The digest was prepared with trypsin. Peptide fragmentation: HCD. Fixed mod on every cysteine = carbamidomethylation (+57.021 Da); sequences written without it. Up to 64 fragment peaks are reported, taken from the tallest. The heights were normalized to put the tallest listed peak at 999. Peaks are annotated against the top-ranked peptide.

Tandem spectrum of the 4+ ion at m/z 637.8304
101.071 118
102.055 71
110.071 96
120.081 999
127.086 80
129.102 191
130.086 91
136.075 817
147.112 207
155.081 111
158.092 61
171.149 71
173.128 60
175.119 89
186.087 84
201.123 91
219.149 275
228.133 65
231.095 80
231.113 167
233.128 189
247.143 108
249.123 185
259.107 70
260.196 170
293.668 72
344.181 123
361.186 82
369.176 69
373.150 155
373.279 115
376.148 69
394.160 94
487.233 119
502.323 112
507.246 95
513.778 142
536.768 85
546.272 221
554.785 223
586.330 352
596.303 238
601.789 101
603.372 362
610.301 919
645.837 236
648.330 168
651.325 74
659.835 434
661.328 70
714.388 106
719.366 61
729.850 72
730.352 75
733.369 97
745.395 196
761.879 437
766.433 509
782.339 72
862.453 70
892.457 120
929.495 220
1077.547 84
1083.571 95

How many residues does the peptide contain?
Number of residues: 21.

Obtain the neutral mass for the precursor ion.
Using (m/z − 1.00728) × 4, the mass is 2547.292 Da.

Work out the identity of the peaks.
- 101.071: Imm-Q
- 102.055: Imm-E
- 110.071: Imm-H
- 120.081: Imm-F
- 127.086: internal-GP-CO
- 129.102: y1-H2O
- 130.086: y1-NH3
- 136.075: Imm-Y
- 147.112: y1
- 155.081: internal-GP
- 219.149: a2
- 228.133: internal-NL
- 231.095: internal-TE
- 247.143: b2
- 260.196: y2
- 344.181: internal-TEI
- 361.186: b3
- 373.279: y3
- 376.148: internal-YTE-H2O
- 394.160: internal-YTE
- 502.323: y4
- 507.246: internal-YTEI
- 513.778: y8^2
- 546.272: b9^2
- 601.789: b10-NH3^2
- 603.372: y5
- 610.301: b10^2
- 651.325: b11-NH3^2
- 659.835: b11^2
- 733.369: b12^2
- 761.879: b13^2
- 766.433: y6
- 929.495: y7
- 1083.571: y9

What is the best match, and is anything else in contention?
FVNLTHHNQQVFGPYYTEILK (99%)

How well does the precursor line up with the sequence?
With a calculated m/z of 637.8300, the error comes to +0.6 ppm.

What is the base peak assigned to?
The ion at m/z 120.081 is Imm-F, corresponding to the immonium ion of phenylalanine.